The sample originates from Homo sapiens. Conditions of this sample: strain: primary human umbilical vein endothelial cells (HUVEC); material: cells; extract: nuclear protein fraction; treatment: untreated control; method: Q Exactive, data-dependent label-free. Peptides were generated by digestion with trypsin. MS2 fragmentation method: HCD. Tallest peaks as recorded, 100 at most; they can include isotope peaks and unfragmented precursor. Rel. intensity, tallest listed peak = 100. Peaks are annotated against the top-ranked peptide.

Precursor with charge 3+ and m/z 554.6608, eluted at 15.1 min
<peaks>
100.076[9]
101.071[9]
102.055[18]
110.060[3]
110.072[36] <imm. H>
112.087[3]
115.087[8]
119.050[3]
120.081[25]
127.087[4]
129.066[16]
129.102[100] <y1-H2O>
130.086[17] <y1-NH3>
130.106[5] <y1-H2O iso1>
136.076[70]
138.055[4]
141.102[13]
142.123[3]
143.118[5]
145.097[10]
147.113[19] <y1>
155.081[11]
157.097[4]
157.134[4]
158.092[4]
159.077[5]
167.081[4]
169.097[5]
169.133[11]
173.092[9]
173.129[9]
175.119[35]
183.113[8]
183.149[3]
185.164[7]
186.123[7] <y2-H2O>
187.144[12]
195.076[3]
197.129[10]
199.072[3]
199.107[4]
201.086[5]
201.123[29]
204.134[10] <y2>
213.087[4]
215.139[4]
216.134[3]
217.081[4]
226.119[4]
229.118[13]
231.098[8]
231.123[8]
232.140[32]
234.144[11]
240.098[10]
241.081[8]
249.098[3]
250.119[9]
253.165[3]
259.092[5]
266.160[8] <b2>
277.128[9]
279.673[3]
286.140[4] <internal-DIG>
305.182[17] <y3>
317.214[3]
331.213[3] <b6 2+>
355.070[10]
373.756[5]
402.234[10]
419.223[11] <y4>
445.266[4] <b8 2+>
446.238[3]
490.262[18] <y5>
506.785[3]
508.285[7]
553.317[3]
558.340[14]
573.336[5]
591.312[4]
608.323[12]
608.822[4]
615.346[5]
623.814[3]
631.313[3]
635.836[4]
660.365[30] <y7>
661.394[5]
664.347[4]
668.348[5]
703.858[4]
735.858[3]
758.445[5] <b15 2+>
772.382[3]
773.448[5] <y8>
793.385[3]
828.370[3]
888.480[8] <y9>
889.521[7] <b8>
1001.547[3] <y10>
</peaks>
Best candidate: KHKAPVIDIGIANTGK
Confidence: firm
Close rivals: none
PTMs: none; Molecular formula: C74H128N22O21; Theoretical neutral mass: 1660.9624 Da; From protein: Transducin beta-like protein 2 (TBL2, Q9Y4P3); Taxon: Homo sapiens; Measured neutral mass: 1660.961 Da; Order not fixed by the main ion series: K1-H2, K3-V6, G10-I11